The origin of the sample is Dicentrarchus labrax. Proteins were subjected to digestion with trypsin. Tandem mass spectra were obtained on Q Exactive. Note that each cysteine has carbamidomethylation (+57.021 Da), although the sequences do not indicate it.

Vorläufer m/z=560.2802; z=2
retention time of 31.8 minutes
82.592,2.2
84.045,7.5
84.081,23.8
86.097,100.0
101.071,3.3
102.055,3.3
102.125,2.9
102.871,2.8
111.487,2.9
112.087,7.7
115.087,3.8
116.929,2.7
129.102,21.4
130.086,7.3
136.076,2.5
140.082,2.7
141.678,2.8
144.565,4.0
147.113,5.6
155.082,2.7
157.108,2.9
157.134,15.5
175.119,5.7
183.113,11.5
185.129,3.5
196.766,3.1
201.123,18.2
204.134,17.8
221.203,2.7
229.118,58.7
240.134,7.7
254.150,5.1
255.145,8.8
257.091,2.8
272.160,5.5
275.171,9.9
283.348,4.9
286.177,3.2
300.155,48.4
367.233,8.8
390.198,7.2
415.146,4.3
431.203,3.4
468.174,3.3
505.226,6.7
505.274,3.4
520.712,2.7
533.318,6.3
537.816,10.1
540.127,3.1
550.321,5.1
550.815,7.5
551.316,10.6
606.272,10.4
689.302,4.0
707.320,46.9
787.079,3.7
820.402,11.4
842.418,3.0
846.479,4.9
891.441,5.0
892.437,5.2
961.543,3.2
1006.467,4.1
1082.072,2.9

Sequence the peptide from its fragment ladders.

Precursor (2+) at m/z 560.2802: neutral mass 1118.546 Da.

y series, reading in from the C-terminus, initial value water plus a proton (19.018):
y1 147.113: +128.095 = K
y2 204.134: +57.021 = G
y3 275.171: +71.037 = A
y4 390.198: +115.027 = D
y5 505.226: +115.028 = D
y6 606.272: +101.046 = T
y7 707.320: +101.048 = T
y8 820.402: +113.082 = L/I
y9 891.441: +71.039 = A
y10 1006.467: +115.026 = D
Subtracting the last y ion from MH+: 113.09 = L/I

With a proton (1.007) as the starting point, the b ladder from the N-terminus reads:
b2 229.118: +228.111 = a gap, perhaps D + L/I, or E + V, or M + P
b3 300.155: +71.037 = A

The sequence assigned to this spectrum is IDAITTDDAGK, and its computed mass is 1118.546 Da. Note that the steps do not separate L from I.

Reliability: 0.99
What each peak is: imm K-NH3 = 84.081, imm L/I = 86.097, y1-H2O = 129.102, y1-NH3 = 130.086, y1 = 147.113, internal AI-CO = 157.134, internal AI = 185.129, a2 = 201.123, y2 = 204.134, b2 = 229.118, a3 = 272.160, y3 = 275.171, internal AIT = 286.177, b3 = 300.155, y4 = 390.198, y5 = 505.226, y6 = 606.272, y7 = 707.320, y8 = 820.402, y9 = 891.441, y9 isotope = 892.437, y10 = 1006.467